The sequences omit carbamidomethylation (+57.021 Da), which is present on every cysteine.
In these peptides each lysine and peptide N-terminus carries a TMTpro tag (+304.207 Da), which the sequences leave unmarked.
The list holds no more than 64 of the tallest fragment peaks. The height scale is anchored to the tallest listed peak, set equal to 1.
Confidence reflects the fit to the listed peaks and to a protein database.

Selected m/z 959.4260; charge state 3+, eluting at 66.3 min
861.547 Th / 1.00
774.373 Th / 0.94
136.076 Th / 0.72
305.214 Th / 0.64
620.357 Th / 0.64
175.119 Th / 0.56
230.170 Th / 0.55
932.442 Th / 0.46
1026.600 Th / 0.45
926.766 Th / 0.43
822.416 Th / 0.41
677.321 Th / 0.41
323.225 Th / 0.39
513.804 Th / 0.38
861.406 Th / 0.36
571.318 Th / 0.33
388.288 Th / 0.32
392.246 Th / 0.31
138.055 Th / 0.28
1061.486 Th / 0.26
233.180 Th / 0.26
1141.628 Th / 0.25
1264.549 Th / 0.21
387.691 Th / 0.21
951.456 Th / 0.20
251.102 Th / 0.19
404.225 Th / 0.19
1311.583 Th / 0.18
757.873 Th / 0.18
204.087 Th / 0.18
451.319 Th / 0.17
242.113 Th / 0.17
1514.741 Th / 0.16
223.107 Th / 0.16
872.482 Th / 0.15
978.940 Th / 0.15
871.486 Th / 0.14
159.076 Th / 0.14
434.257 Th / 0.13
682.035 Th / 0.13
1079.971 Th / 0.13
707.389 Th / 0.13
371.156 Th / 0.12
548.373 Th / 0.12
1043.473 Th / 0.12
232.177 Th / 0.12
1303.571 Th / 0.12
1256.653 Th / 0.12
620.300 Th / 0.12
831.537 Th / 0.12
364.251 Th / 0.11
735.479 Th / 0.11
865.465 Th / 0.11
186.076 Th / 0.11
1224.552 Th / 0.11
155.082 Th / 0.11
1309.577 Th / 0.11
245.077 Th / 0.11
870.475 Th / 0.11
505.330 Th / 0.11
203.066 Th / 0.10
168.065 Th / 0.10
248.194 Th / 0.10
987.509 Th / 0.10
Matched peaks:
mz,ion
175.119,y1 +R
735.479,y3 +QK
1026.600,y5 +YQ
513.804,y5(2+)
1141.628,y6 +D
571.318,y6(2+)
1256.653,y7 +D
1514.741,y9 +EE
757.873,y9(2+)
392.246,b1 +S
505.330,b2 +L
620.357,b3 +D
707.389,b4 +S
822.416,b5 +D
951.456,b6 +E
978.940,y13-H3PO4(2+)
1079.971,y15-H3PO4(2+)
1264.549,b9-H3PO4
364.251,a1
926.766,prec-H3PO4(3+)
136.076,imm(Y)
305.214,whole tag
Peptide: SLDSDES(+79.97)EDEEDDYQQKR 0.99
PTMs: phosphorylation on S7; Molecular formula: C102[13C]14H181N26[15N]4O52P; Calculated monoisotopic mass: 2875.2530 Da; Bonds covered: 12 of 17; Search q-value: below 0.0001; Protein: 28 kDa heat- and acid-stable phosphoprotein (PDAP1, Q13442); Protein's organism: Homo sapiens

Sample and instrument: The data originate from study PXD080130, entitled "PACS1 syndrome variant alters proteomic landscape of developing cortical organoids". The material is from Homo sapiens. Recorded for this sample: material: cortical organoids. The protease here was trypsin. Instrument: Orbitrap Fusion Lumos; fragmentation: HCD.